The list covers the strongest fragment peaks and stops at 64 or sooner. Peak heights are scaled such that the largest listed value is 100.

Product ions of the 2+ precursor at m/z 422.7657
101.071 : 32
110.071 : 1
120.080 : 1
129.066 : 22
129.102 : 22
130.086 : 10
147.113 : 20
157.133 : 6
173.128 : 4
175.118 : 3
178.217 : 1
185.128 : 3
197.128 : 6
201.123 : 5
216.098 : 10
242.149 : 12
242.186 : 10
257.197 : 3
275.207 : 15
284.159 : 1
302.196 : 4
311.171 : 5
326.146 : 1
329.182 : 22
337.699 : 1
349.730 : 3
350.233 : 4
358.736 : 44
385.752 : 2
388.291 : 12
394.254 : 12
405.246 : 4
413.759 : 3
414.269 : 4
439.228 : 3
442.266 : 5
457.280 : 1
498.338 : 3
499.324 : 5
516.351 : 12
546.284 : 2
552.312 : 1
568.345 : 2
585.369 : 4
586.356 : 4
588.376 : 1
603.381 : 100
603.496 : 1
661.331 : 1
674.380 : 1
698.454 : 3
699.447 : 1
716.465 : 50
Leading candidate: no confident match
Measured neutral mass: 843.517 Da

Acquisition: Conditions of this sample: run type: standard; material: synthetic tryptic peptide pool. Measured on Orbitrap Fusion ETD (HCD). The sample consists of synthetic peptides.